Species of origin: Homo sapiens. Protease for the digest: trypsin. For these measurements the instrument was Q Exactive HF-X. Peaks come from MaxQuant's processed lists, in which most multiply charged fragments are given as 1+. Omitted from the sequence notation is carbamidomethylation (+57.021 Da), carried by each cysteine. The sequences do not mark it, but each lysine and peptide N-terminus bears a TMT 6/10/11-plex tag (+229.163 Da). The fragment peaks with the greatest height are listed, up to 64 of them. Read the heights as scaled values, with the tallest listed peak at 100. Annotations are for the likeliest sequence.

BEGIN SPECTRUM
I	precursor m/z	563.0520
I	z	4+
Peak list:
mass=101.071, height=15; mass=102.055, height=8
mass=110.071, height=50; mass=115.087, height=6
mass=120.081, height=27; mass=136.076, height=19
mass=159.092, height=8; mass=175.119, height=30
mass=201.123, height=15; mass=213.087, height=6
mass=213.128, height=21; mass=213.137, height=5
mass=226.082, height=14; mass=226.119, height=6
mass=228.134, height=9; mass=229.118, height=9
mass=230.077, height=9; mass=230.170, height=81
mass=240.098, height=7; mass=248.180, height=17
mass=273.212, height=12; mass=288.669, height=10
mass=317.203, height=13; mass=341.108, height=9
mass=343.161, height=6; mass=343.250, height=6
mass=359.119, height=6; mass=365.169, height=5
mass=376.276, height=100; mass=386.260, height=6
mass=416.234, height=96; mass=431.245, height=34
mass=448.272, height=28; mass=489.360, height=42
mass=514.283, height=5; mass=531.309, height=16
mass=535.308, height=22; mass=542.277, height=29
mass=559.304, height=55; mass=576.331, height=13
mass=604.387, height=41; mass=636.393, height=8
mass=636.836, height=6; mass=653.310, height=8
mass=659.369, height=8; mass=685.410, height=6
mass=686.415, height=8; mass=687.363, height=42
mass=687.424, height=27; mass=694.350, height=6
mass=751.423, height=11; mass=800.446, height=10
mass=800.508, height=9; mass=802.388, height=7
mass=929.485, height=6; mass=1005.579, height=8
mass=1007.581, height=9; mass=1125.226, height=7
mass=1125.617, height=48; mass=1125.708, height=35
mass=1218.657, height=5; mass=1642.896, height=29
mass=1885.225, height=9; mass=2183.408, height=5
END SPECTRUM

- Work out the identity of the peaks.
  376.276: y1
230.170: intact tag
559.304: b3
687.363: b4
489.360: y2
604.387: y3
431.245: b2
542.277: b3-17
687.424: y4-64
531.309: a3
101.071: imm Q
317.203: b1
751.423: y4
800.446: b5
341.108: int(END-18)
800.508: y5-64
102.055: imm E
659.369: a4
343.161: int(NDL)
929.485: b6
359.119: int(END)

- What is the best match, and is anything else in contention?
  SNQQLENDLNLM[+15.9949]DIK [99%]

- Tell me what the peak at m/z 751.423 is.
  The peak at m/z 751.423 is assigned to y4, which represents the last 4 residues (MDIK), charge 1+.

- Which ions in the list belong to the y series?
  y1, y2, y3 and y4.

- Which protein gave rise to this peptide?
  Ras GTPase-activating-like protein IQGAP1 (IQGAP1, P46940), residues 902 to 916.